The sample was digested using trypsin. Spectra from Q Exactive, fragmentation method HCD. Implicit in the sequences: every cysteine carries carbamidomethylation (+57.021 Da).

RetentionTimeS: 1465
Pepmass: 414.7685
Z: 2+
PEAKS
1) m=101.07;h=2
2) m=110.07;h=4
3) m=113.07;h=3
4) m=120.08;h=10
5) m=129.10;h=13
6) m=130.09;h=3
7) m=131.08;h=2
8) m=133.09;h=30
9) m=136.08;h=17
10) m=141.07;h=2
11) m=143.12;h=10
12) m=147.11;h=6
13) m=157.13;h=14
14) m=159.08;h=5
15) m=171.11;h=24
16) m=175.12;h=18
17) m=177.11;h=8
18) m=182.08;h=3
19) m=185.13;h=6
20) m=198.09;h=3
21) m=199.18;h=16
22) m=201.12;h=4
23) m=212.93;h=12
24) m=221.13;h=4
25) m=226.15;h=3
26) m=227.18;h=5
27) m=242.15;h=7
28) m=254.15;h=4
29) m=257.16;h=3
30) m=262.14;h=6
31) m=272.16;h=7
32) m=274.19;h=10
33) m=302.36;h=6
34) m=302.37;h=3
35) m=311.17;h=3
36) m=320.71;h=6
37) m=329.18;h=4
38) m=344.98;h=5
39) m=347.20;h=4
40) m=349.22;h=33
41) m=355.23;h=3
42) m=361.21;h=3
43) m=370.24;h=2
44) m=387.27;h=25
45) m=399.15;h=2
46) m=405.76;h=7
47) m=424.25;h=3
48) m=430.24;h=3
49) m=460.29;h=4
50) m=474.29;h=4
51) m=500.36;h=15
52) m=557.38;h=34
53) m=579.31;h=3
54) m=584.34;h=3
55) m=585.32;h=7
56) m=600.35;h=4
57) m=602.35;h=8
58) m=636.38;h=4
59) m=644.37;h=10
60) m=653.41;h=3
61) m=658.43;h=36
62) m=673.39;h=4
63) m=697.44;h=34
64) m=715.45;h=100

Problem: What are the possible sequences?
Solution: IGTGLIVR (confidence 0.99)

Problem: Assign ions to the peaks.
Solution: 131.08 (internal GT-28), 141.07 (internal GT-18), 143.12 (a2), 159.08 (internal GT), 171.11 (b2), 175.12 (y1), 199.18 (internal LI-28), 227.18 (internal LI), 254.15 (b3-18), 257.16 (y2-17), 272.16 (b3), 274.19 (y2), 311.17 (b4-18), 320.71 (y6-18^2+), 329.18 (b4), 349.22 (y7-18^2+), 370.24 (y3-17), 387.27 (y3), 405.76 (p-18^2+), 424.25 (b5-18), 500.36 (y4), 557.38 (y5), 658.43 (y6), 697.44 (y7-18), 715.45 (y7)

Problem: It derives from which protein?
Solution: histidine kinase (I8Y58_001506, A0AAN5KR15), residues 454 to 461; the same sequence is also encoded elsewhere (other genes: 2).

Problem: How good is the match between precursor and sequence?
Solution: Theoretical m/z = 414.7687, thus error = -0.5 ppm.